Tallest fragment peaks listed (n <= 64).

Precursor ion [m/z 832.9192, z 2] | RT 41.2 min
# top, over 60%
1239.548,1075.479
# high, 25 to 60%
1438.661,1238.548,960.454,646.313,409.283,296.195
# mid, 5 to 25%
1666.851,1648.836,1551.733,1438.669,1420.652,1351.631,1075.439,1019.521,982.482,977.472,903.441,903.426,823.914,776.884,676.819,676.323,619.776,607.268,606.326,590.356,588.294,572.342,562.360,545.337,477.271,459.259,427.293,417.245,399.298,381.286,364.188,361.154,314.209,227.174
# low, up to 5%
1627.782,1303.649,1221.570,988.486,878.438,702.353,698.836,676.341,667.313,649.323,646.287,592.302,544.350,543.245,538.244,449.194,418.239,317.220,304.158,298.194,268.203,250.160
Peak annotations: y2 (304.158) | y3 (417.245) | y6 (646.313) | y8 (903.426) | y9 (960.454) | y10 (1075.479) | y10^2+ (538.244) | y11 (1238.548) | y11^2+ (619.776) | y12 (1351.631) | y12^2+ (676.323) | y13 (1438.661) | y14 (1551.733) | b2 (227.174) | b3 (314.209) | b4 (427.293) | b5 (590.356) | b9 (1019.521) | y12-H2O^2+ (667.313) | y13-H2O (1420.652) | b3-H2O (296.195) | b4-H2O (409.283) | b5-H2O (572.342) | a4 (399.298) | a5 (562.360) | parent-H2O^2+ (823.914) | int. SLY (364.188) | int. LSLY (477.271) | y12^2+ iso1 (676.819) | y11 iso1 (1239.548)
Possible identities:
  LLSLYN[+0.9840]GAWGGDIER | 99%
Modified residues: deamidation on N6; Calculated monoisotopic mass: 1663.8206 Da; Intensity explained: 74%; Observed mass: 1663.824 Da

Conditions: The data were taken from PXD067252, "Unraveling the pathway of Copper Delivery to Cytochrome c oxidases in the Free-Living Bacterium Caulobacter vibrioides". The sample derives from Caulobacter vibrioides NA1000. Sample details: strain: NA1000; material: whole cells. Digestion protease: trypsin. Which instrument? timsTOF Pro.